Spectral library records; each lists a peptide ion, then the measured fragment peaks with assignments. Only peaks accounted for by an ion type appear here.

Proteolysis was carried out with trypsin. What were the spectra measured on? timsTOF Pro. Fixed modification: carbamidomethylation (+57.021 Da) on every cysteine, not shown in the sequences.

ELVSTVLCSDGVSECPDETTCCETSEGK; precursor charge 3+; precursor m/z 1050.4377
420.208	16 (y4)
512.272	9 (b5-H2O)
521.256	15 (y5)
611.340	18 (b6-H2O)
629.350	27 (b6)
650.300	5 (y6)
724.422	9 (b7-H2O)
742.433	20 (b7)
810.324	13 (y7)
884.455	8 (b8-H2O)
902.467	8 (b8)
970.365	20 (y8)
1071.403	15 (y9)
1104.507	5 (b10)
1161.546	9 (b11)
1172.459	13 (y10)
1260.617	33 (b12)
1458.671	8 (b14-H2O)
1476.700	9 (b14)
1513.576	100 (y13)
1636.715	8 (b15)
1673.611	40 (y14)
1802.647	10 (y15)
1889.674	39 (y16)
2045.759	6 (y18)
2247.824	15 (y20)
2389.864	8 (y21-H2O)
2407.860	29 (y21)
2520.942	33 (y22)
2703.993	13 (y24-NH3)
2721.052	5 (y24)
2808.077	9 (y25)
Reliability: 99%